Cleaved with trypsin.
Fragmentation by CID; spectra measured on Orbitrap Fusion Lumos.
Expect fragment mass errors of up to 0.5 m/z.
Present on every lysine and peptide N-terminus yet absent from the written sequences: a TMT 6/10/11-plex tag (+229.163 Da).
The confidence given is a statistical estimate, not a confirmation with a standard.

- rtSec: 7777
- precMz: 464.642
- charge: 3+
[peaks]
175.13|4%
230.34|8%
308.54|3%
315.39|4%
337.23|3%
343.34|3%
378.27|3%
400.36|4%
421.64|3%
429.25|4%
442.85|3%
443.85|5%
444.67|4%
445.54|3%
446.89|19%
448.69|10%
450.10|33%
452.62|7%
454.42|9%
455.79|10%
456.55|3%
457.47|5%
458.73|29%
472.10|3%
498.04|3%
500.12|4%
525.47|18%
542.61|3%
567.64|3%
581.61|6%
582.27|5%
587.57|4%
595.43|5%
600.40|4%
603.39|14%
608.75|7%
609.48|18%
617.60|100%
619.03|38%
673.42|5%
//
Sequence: ILFVGTKR
Est. probability: 90%
Alternative assignments: nothing close
Elemental formula: C60[13C]8H116N14[15N]2O14 | Monoisotopic mass: 1390.9066 Da | Matched intensity: 21% | Neutral mass: 1390.904 Da | Order not shown by the fragments: L2-F3, V4-K7
Fragment assignments: 175.13 = y1 | 343.34 = b1 | 458.73 = prec-H2O^3 | 525.47 = y7^2 | 603.39 = b3 | 609.48 = b7^2